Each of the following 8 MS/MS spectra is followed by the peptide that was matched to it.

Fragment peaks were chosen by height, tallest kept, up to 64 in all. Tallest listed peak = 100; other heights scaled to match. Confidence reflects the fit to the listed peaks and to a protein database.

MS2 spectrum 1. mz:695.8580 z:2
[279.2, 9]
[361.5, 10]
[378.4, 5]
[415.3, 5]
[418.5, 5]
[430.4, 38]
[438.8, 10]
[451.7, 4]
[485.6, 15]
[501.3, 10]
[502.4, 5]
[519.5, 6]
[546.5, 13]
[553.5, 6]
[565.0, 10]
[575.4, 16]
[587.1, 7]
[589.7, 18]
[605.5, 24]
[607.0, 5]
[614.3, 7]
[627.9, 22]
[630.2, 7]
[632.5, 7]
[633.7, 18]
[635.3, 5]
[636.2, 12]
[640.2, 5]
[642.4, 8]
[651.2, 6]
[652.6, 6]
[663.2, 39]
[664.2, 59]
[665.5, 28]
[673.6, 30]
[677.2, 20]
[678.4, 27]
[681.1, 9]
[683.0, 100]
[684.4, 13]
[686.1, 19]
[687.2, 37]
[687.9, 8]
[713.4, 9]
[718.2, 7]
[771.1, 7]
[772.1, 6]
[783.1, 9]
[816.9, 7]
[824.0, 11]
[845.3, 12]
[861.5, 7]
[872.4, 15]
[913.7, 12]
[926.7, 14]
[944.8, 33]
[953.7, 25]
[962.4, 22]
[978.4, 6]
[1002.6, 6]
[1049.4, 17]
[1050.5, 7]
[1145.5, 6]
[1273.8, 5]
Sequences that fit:
1) VNQAGTFATAPGTR - 90%
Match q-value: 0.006; From protein: tyrosinase (M408DRAFT_30815, A0A0C3AKS7); Position in protein: 311-324; Protein's organism: Serendipita vermifera; Order not shown by the fragments: V1-N2, Q3-F7, A8-T9, P11-R14
Annotated peaks:
[279.2, 9] = unknown
[361.5, 10] = unknown
[378.4, 5] = unknown
[415.3, 5] = unknown
[418.5, 5] = unknown
[430.4, 38] = y4
[438.8, 10] = unknown
[451.7, 4] = unknown
[485.6, 15] = unknown
[501.3, 10] = y5
[502.4, 5] = unknown
[519.5, 6] = unknown
[546.5, 13] = unknown
[553.5, 6] = b6-H2O
[565.0, 10] = unknown
[575.4, 16] = unknown
[587.1, 7] = unknown
[589.7, 18] = y12++
[605.5, 24] = unknown
[607.0, 5] = unknown
[614.3, 7] = unknown
[627.9, 22] = unknown
[630.2, 7] = unknown
[632.5, 7] = unknown
[633.7, 18] = unknown
[635.3, 5] = unknown
[636.2, 12] = unknown
[640.2, 5] = unknown
[642.4, 8] = unknown
[651.2, 6] = unknown
[652.6, 6] = unknown
[663.2, 39] = unknown
[664.2, 59] = unknown
[665.5, 28] = unknown
[673.6, 30] = y7
[677.2, 20] = unknown
[678.4, 27] = unknown
[681.1, 9] = unknown
[683.0, 100] = unknown
[684.4, 13] = unknown
[686.1, 19] = unknown
[687.2, 37] = p-H2O++
[687.9, 8] = unknown
[713.4, 9] = unknown
[718.2, 7] = unknown
[771.1, 7] = unknown
[772.1, 6] = unknown
[783.1, 9] = unknown
[816.9, 7] = unknown
[824.0, 11] = unknown
[845.3, 12] = unknown
[861.5, 7] = unknown
[872.4, 15] = unknown
[913.7, 12] = unknown
[926.7, 14] = unknown
[944.8, 33] = unknown
[953.7, 25] = unknown
[962.4, 22] = unknown
[978.4, 6] = unknown
[1002.6, 6] = unknown
[1049.4, 17] = unknown
[1050.5, 7] = unknown
[1145.5, 6] = unknown
[1273.8, 5] = y13-H2O

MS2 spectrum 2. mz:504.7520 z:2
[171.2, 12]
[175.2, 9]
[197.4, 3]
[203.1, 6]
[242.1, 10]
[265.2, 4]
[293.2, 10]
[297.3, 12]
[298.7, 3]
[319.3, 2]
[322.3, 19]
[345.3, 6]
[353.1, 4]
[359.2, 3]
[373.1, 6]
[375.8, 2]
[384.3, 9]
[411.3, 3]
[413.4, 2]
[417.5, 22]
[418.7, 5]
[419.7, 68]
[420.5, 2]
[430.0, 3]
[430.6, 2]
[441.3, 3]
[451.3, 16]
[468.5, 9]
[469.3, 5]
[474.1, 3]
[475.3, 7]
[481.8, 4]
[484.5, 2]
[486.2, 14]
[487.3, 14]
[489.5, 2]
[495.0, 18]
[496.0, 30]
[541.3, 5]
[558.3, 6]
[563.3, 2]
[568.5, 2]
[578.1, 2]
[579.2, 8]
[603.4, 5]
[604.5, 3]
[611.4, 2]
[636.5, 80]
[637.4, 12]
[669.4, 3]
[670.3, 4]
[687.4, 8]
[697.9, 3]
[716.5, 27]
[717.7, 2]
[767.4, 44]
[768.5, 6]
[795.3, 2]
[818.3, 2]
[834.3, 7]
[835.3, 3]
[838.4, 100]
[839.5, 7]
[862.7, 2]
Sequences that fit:
1) AVAMGQEFR - 99%
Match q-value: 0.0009; From protein: beta-glucosidase (M408DRAFT_18815, A0A0C3BQT7); Position in protein: 126-134; Protein's organism: Serendipita vermifera; Order not shown by the fragments: A1-V2, G5-Q6
Annotated peaks:
[171.2, 12] = b2
[175.2, 9] = y1
[197.4, 3] = unknown
[203.1, 6] = unknown
[242.1, 10] = b3
[265.2, 4] = unknown
[293.2, 10] = unknown
[297.3, 12] = unknown
[298.7, 3] = unknown
[319.3, 2] = unknown
[322.3, 19] = y2
[345.3, 6] = unknown
[353.1, 4] = unknown
[359.2, 3] = unknown
[373.1, 6] = unknown
[375.8, 2] = unknown
[384.3, 9] = y6++
[411.3, 3] = unknown
[413.4, 2] = unknown
[417.5, 22] = unknown
[418.7, 5] = unknown
[419.7, 68] = y7++
[420.5, 2] = unknown
[430.0, 3] = unknown
[430.6, 2] = unknown
[441.3, 3] = unknown
[451.3, 16] = y3
[468.5, 9] = unknown
[469.3, 5] = unknown
[474.1, 3] = unknown
[475.3, 7] = unknown
[481.8, 4] = unknown
[484.5, 2] = unknown
[486.2, 14] = unknown
[487.3, 14] = unknown
[489.5, 2] = unknown
[495.0, 18] = unknown
[496.0, 30] = p-H2O++
[541.3, 5] = b6-NH3
[558.3, 6] = b6
[563.3, 2] = unknown
[568.5, 2] = unknown
[578.1, 2] = unknown
[579.2, 8] = unknown
[603.4, 5] = unknown
[604.5, 3] = unknown
[611.4, 2] = unknown
[636.5, 80] = y5
[637.4, 12] = y5 iso1
[669.4, 3] = b7-H2O
[670.3, 4] = b7-NH3
[687.4, 8] = b7
[697.9, 3] = unknown
[716.5, 27] = unknown
[717.7, 2] = unknown
[767.4, 44] = y6
[768.5, 6] = y6 iso1
[795.3, 2] = unknown
[818.3, 2] = unknown
[834.3, 7] = unknown
[835.3, 3] = unknown
[838.4, 100] = y7
[839.5, 7] = y7 iso1
[862.7, 2] = unknown

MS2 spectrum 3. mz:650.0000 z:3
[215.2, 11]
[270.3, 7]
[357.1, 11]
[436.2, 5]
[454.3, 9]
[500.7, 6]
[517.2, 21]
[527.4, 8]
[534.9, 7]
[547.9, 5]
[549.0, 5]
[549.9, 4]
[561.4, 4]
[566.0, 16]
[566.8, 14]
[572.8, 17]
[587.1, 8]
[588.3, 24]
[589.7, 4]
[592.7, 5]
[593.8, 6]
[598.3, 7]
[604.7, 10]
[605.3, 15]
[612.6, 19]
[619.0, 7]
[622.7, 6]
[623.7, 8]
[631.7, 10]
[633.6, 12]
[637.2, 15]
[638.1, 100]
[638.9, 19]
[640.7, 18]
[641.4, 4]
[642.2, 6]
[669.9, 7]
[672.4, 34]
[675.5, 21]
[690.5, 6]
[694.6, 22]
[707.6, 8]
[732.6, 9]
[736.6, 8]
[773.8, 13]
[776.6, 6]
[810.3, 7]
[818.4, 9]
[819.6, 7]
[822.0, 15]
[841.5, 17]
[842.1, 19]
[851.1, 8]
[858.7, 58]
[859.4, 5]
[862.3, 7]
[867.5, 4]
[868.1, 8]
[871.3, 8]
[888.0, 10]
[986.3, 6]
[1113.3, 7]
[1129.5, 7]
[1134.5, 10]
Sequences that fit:
1) TIGLSAFQPADATSANDLR - 90%
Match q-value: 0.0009; From protein: Uncharacterized protein (M408DRAFT_308414, A0A0C2WQJ8); Position in protein: 449-467; Protein's organism: Serendipita vermifera; Order not shown by the fragments: T1-I2, G3-F7, P9-T13, N16-R19
Annotated peaks:
[215.2, 11] = b2
[270.3, 7] = y2-H2O
[357.1, 11] = unknown
[436.2, 5] = unknown
[454.3, 9] = b5-H2O
[500.7, 6] = unknown
[517.2, 21] = y4
[527.4, 8] = unknown
[534.9, 7] = unknown
[547.9, 5] = unknown
[549.0, 5] = unknown
[549.9, 4] = unknown
[561.4, 4] = unknown
[566.0, 16] = y11++
[566.8, 14] = unknown
[572.8, 17] = unknown
[587.1, 8] = unknown
[588.3, 24] = y5
[589.7, 4] = unknown
[592.7, 5] = unknown
[593.8, 6] = unknown
[598.3, 7] = unknown
[604.7, 10] = unknown
[605.3, 15] = unknown
[612.6, 19] = unknown
[619.0, 7] = unknown
[622.7, 6] = unknown
[623.7, 8] = unknown
[631.7, 10] = unknown
[633.6, 12] = unknown
[637.2, 15] = b13++
[638.1, 100] = unknown
[638.9, 19] = unknown
[640.7, 18] = unknown
[641.4, 4] = unknown
[642.2, 6] = unknown
[669.9, 7] = unknown
[672.4, 34] = unknown
[675.5, 21] = y6
[690.5, 6] = b7
[694.6, 22] = unknown
[707.6, 8] = b15-H2O++
[732.6, 9] = unknown
[736.6, 8] = unknown
[773.8, 13] = unknown
[776.6, 6] = unknown
[810.3, 7] = unknown
[818.4, 9] = b8
[819.6, 7] = unknown
[822.0, 15] = b17-H2O++
[841.5, 17] = unknown
[842.1, 19] = unknown
[851.1, 8] = unknown
[858.7, 58] = y17-H2O++
[859.4, 5] = unknown
[862.3, 7] = unknown
[867.5, 4] = y17++
[868.1, 8] = unknown
[871.3, 8] = unknown
[888.0, 10] = unknown
[986.3, 6] = unknown
[1113.3, 7] = unknown
[1129.5, 7] = unknown
[1134.5, 10] = unknown

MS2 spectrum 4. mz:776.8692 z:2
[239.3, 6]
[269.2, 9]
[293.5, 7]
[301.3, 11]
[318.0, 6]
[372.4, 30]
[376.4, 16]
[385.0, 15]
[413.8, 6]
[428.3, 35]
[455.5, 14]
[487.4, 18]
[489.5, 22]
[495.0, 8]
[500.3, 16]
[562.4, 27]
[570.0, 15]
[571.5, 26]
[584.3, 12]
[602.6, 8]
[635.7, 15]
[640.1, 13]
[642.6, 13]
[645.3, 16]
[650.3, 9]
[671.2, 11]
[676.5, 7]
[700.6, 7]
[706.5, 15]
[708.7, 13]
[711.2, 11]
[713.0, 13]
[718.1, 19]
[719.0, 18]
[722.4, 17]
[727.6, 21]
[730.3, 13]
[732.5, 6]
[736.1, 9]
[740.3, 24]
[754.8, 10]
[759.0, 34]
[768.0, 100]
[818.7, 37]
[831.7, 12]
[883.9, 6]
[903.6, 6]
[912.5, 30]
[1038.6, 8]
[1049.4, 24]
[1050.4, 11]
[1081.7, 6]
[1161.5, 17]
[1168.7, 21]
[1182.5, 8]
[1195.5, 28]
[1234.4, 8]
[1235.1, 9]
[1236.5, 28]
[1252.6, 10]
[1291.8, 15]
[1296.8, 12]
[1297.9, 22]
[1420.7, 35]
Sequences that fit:
1) QQTDDFLAFDAPGK - 99%
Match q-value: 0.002; From protein: Carbohydrate esterase family 16 protein (M408DRAFT_325319, A0A0C3BNV8); Position in protein: 113-126; Protein's organism: Serendipita vermifera; Order not shown by the fragments: D4-F6, L7-F9, P12-K14
Annotated peaks:
[239.3, 6] = b2-H2O
[269.2, 9] = unknown
[293.5, 7] = unknown
[301.3, 11] = y3
[318.0, 6] = unknown
[372.4, 30] = y4
[376.4, 16] = unknown
[385.0, 15] = unknown
[413.8, 6] = unknown
[428.3, 35] = unknown
[455.5, 14] = unknown
[487.4, 18] = y5
[489.5, 22] = unknown
[495.0, 8] = unknown
[500.3, 16] = unknown
[562.4, 27] = unknown
[570.0, 15] = unknown
[571.5, 26] = b5-NH3
[584.3, 12] = unknown
[602.6, 8] = unknown
[635.7, 15] = unknown
[640.1, 13] = unknown
[642.6, 13] = unknown
[645.3, 16] = unknown
[650.3, 9] = unknown
[671.2, 11] = unknown
[676.5, 7] = unknown
[700.6, 7] = unknown
[706.5, 15] = unknown
[708.7, 13] = unknown
[711.2, 11] = unknown
[713.0, 13] = y13++
[718.1, 19] = unknown
[719.0, 18] = unknown
[722.4, 17] = unknown
[727.6, 21] = unknown
[730.3, 13] = unknown
[732.5, 6] = unknown
[736.1, 9] = unknown
[740.3, 24] = unknown
[754.8, 10] = unknown
[759.0, 34] = unknown
[768.0, 100] = p-H2O++
[818.7, 37] = y8
[831.7, 12] = unknown
[883.9, 6] = unknown
[903.6, 6] = unknown
[912.5, 30] = unknown
[1038.6, 8] = a9
[1049.4, 24] = unknown
[1050.4, 11] = unknown
[1081.7, 6] = unknown
[1161.5, 17] = unknown
[1168.7, 21] = unknown
[1182.5, 8] = unknown
[1195.5, 28] = y11
[1234.4, 8] = unknown
[1235.1, 9] = unknown
[1236.5, 28] = unknown
[1252.6, 10] = b11
[1291.8, 15] = unknown
[1296.8, 12] = y12
[1297.9, 22] = unknown
[1420.7, 35] = unknown

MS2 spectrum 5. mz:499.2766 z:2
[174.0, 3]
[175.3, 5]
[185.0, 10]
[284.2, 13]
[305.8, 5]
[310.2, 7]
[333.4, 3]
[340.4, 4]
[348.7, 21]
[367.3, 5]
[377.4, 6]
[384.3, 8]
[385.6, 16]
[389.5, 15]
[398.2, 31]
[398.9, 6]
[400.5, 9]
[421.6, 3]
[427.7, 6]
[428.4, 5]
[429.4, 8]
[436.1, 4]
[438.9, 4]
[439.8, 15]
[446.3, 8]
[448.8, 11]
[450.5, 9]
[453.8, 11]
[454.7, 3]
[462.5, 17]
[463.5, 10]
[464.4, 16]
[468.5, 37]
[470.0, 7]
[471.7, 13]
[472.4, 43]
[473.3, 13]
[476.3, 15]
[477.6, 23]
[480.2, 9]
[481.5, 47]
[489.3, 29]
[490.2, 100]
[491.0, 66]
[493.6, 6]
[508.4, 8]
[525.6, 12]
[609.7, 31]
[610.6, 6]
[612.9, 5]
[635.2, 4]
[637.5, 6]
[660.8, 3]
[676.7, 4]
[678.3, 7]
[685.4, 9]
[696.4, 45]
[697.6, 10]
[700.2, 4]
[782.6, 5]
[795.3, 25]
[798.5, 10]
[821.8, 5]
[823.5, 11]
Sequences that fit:
1) TTVSHSPLR - 99%
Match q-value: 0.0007; From protein: Protein kinase domain-containing protein (M408DRAFT_249795, A0A0C2WBG0); Position in protein: 719-727; Protein's organism: Serendipita vermifera; Order not shown by the fragments: P7-L8
Annotated peaks:
[174.0, 3] = unknown
[175.3, 5] = unknown
[185.0, 10] = b2-H2O
[284.2, 13] = b3-H2O
[305.8, 5] = unknown
[310.2, 7] = unknown
[333.4, 3] = unknown
[340.4, 4] = unknown
[348.7, 21] = unknown
[367.3, 5] = y3-H2O
[377.4, 6] = unknown
[384.3, 8] = unknown
[385.6, 16] = y3
[389.5, 15] = b4 or y7-H2O++
[398.2, 31] = y7++
[398.9, 6] = unknown
[400.5, 9] = unknown
[421.6, 3] = unknown
[427.7, 6] = unknown
[428.4, 5] = unknown
[429.4, 8] = unknown
[436.1, 4] = unknown
[438.9, 4] = unknown
[439.8, 15] = unknown
[446.3, 8] = unknown
[448.8, 11] = y8++
[450.5, 9] = unknown
[453.8, 11] = unknown
[454.7, 3] = unknown
[462.5, 17] = unknown
[463.5, 10] = unknown
[464.4, 16] = unknown
[468.5, 37] = unknown
[470.0, 7] = unknown
[471.7, 13] = unknown
[472.4, 43] = y4
[473.3, 13] = y4 iso1
[476.3, 15] = unknown
[477.6, 23] = unknown
[480.2, 9] = unknown
[481.5, 47] = unknown
[489.3, 29] = unknown
[490.2, 100] = p-H2O++
[491.0, 66] = unknown
[493.6, 6] = unknown
[508.4, 8] = b5-H2O
[525.6, 12] = unknown
[609.7, 31] = y5
[610.6, 6] = y5 iso1
[612.9, 5] = unknown
[635.2, 4] = unknown
[637.5, 6] = unknown
[660.8, 3] = unknown
[676.7, 4] = unknown
[678.3, 7] = unknown
[685.4, 9] = unknown
[696.4, 45] = y6
[697.6, 10] = unknown
[700.2, 4] = unknown
[782.6, 5] = unknown
[795.3, 25] = unknown
[798.5, 10] = unknown
[821.8, 5] = unknown
[823.5, 11] = b8

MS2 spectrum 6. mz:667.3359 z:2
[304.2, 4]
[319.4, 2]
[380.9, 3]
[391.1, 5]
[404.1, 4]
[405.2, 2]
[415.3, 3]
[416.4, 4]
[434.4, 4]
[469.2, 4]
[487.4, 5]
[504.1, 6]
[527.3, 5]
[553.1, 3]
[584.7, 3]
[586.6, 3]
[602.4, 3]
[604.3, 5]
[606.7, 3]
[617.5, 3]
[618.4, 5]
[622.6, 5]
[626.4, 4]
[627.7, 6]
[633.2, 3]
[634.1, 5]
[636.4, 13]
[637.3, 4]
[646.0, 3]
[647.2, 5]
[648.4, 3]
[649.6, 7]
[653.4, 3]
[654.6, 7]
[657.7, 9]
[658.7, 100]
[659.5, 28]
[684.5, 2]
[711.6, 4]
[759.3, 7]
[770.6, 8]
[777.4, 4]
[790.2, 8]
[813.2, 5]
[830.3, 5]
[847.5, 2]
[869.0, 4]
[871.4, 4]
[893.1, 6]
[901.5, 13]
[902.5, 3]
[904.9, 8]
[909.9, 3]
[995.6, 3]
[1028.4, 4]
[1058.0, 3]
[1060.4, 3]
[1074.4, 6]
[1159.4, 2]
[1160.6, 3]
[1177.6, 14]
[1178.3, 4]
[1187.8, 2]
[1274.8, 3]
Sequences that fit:
1) RFEAAGASGGPTGR - 99%
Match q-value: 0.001; From protein: Carbohydrate-binding module family 19 domain-containing protein (M408DRAFT_327494, A0A0C2WYS8); Position in protein: 458-471; Protein's organism: Serendipita vermifera; Order not shown by the fragments: G6-G9, G10-R14
Annotated peaks:
[304.2, 4] = b2
[319.4, 2] = unknown
[380.9, 3] = unknown
[391.1, 5] = unknown
[404.1, 4] = unknown
[405.2, 2] = unknown
[415.3, 3] = b3-H2O
[416.4, 4] = unknown
[434.4, 4] = unknown
[469.2, 4] = y5-H2O
[487.4, 5] = unknown
[504.1, 6] = unknown
[527.3, 5] = y6-NH3
[553.1, 3] = unknown
[584.7, 3] = unknown
[586.6, 3] = unknown
[602.4, 3] = unknown
[604.3, 5] = a6
[606.7, 3] = unknown
[617.5, 3] = unknown
[618.4, 5] = unknown
[622.6, 5] = unknown
[626.4, 4] = unknown
[627.7, 6] = unknown
[633.2, 3] = unknown
[634.1, 5] = unknown
[636.4, 13] = unknown
[637.3, 4] = unknown
[646.0, 3] = unknown
[647.2, 5] = unknown
[648.4, 3] = unknown
[649.6, 7] = unknown
[653.4, 3] = unknown
[654.6, 7] = unknown
[657.7, 9] = unknown
[658.7, 100] = p-H2O++
[659.5, 28] = unknown
[684.5, 2] = unknown
[711.6, 4] = unknown
[759.3, 7] = y9
[770.6, 8] = unknown
[777.4, 4] = unknown
[790.2, 8] = unknown
[813.2, 5] = unknown
[830.3, 5] = unknown
[847.5, 2] = b9
[869.0, 4] = unknown
[871.4, 4] = unknown
[893.1, 6] = unknown
[901.5, 13] = y11
[902.5, 3] = y11 iso1
[904.9, 8] = unknown
[909.9, 3] = unknown
[995.6, 3] = unknown
[1028.4, 4] = unknown
[1058.0, 3] = unknown
[1060.4, 3] = unknown
[1074.4, 6] = unknown
[1159.4, 2] = unknown
[1160.6, 3] = unknown
[1177.6, 14] = y13
[1178.3, 4] = unknown
[1187.8, 2] = unknown
[1274.8, 3] = unknown

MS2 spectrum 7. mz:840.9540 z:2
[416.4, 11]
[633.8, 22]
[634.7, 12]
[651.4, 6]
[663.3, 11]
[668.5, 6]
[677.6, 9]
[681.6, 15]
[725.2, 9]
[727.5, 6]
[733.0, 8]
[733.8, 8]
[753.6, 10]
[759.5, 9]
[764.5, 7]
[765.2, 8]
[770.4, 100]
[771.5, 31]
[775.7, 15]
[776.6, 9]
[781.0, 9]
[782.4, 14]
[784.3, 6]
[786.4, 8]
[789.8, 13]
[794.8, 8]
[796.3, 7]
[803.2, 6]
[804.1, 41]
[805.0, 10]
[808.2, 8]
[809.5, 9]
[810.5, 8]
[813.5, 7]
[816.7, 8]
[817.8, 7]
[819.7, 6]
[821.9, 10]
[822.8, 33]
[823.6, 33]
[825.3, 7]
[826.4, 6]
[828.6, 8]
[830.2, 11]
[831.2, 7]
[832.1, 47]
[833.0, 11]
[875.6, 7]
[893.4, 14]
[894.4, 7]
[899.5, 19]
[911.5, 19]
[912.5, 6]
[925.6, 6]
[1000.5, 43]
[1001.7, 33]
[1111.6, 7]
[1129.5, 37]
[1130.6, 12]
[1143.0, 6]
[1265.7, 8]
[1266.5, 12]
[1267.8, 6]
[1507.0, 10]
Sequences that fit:
1) LTLSHETEPSGIGALR - 99%
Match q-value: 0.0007; From protein: Carbohydrate-binding module family 50 protein (M408DRAFT_236138, A0A0C2X035); Position in protein: 195-210; Protein's organism: Serendipita vermifera; Order not shown by the fragments: L1-L3, P9-I12, G13-L15
Annotated peaks:
[416.4, 11] = y4
[633.8, 22] = unknown
[634.7, 12] = unknown
[651.4, 6] = unknown
[663.3, 11] = b6-H2O
[668.5, 6] = y13-H2O++
[677.6, 9] = y13++
[681.6, 15] = b6
[725.2, 9] = unknown
[727.5, 6] = unknown
[733.0, 8] = unknown
[733.8, 8] = unknown
[753.6, 10] = unknown
[759.5, 9] = unknown
[764.5, 7] = b7-H2O
[765.2, 8] = unknown
[770.4, 100] = y8
[771.5, 31] = y8 iso1
[775.7, 15] = unknown
[776.6, 9] = unknown
[781.0, 9] = unknown
[782.4, 14] = b7
[784.3, 6] = unknown
[786.4, 8] = unknown
[789.8, 13] = unknown
[794.8, 8] = unknown
[796.3, 7] = unknown
[803.2, 6] = unknown
[804.1, 41] = unknown
[805.0, 10] = unknown
[808.2, 8] = unknown
[809.5, 9] = unknown
[810.5, 8] = unknown
[813.5, 7] = unknown
[816.7, 8] = unknown
[817.8, 7] = unknown
[819.7, 6] = unknown
[821.9, 10] = unknown
[822.8, 33] = unknown
[823.6, 33] = unknown
[825.3, 7] = unknown
[826.4, 6] = unknown
[828.6, 8] = unknown
[830.2, 11] = unknown
[831.2, 7] = unknown
[832.1, 47] = p-H2O++
[833.0, 11] = unknown
[875.6, 7] = unknown
[893.4, 14] = b8-H2O
[894.4, 7] = b8-H2O iso1
[899.5, 19] = y9
[911.5, 19] = b8
[912.5, 6] = b8 iso1
[925.6, 6] = unknown
[1000.5, 43] = y10
[1001.7, 33] = unknown
[1111.6, 7] = y11-H2O
[1129.5, 37] = y11
[1130.6, 12] = y11 iso1
[1143.0, 6] = unknown
[1265.7, 8] = b12
[1266.5, 12] = y12
[1267.8, 6] = unknown
[1507.0, 10] = b15

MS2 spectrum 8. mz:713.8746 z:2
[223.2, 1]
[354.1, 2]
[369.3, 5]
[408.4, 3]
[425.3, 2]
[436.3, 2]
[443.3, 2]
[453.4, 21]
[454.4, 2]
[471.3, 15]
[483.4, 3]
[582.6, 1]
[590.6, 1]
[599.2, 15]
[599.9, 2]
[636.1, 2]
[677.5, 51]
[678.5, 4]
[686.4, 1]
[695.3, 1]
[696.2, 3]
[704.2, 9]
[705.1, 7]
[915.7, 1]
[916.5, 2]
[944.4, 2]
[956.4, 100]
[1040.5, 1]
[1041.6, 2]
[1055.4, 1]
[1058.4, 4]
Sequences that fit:
1) GVNTVPNYVNPPR - 99%
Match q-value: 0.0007; From protein: Laccase (M408DRAFT_327727, A0A0C3ASH0); Position in protein: 450-462; Protein's organism: Serendipita vermifera; Order not shown by the fragments: G1-V5, P6-V9, P11-R13
Annotated peaks:
[223.2, 1] = unknown
[354.1, 2] = b4-H2O
[369.3, 5] = y3
[408.4, 3] = unknown
[425.3, 2] = unknown
[436.3, 2] = unknown
[443.3, 2] = unknown
[453.4, 21] = b5-H2O
[454.4, 2] = b5-H2O iso1
[471.3, 15] = b5
[483.4, 3] = y4
[582.6, 1] = unknown
[590.6, 1] = unknown
[599.2, 15] = unknown
[599.9, 2] = unknown
[636.1, 2] = unknown
[677.5, 51] = unknown
[678.5, 4] = unknown
[686.4, 1] = unknown
[695.3, 1] = unknown
[696.2, 3] = unknown
[704.2, 9] = unknown
[705.1, 7] = unknown
[915.7, 1] = unknown
[916.5, 2] = unknown
[944.4, 2] = b9
[956.4, 100] = y8
[1040.5, 1] = b10-H2O
[1041.6, 2] = b10-NH3
[1055.4, 1] = unknown
[1058.4, 4] = b10

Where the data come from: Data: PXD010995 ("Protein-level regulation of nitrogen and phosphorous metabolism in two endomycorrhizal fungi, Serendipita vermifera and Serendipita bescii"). Species sampled: Serendipita vermifera MAFF 305830. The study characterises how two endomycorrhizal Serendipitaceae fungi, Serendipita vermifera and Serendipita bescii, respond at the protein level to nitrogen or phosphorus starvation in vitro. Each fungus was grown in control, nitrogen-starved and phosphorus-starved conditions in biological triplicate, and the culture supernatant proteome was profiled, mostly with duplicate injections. Protein cleavage by trypsin. Low-resolution MS/MS; allow 0.5 m/z on fragment masses.